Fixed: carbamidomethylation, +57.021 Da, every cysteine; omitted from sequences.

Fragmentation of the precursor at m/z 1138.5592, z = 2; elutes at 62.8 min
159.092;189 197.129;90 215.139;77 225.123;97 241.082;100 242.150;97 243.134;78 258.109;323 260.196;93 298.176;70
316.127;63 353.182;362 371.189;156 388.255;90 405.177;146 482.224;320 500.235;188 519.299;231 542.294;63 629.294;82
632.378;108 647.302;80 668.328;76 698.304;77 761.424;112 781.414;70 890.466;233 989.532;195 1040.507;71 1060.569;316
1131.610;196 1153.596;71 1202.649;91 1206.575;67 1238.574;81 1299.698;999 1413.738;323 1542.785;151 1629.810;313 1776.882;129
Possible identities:
1. ELQEFSENPAAAVEEIMQLK (99%)
Molecular formula: C99H158N24O35S | Precursor neutral mass: 2275.104 Da
Fragment ions: y(12) at 1299.698; b(3)-H2O at 353.182; y(13) at 1413.738; int QE at 258.109; b(4)-H2O at 482.224; y(9) at 1060.569; y(15) at 1629.810; y(7) at 890.466; y(4) at 519.299; y(10) at 1131.610; y(8) at 989.532; b(4) at 500.235; b(3) at 371.189; y(14) at 1542.785; int QEF at 405.177; y(16) at 1776.882; y(6) at 761.424; y(5) at 632.378; int LQ at 242.150; b(2)-H2O at 225.123; y(2) at 260.196; y(11) at 1202.649; y(3) at 388.255; b(5)-H2O at 629.294; b(5) at 647.302; b(2) at 243.134; a(2) at 215.139

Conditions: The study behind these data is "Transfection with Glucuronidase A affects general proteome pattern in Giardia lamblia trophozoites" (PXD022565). Sample source (organism): Giardia duodenalis assemblage B. Sample details: strain: WBC6; material: trophozoites; genotype: wild type (untransfected); medium: modified TYI-S-33. Proteolytic enzyme: trypsin. Fragmentation: HCD; instrument: Q Exactive HF.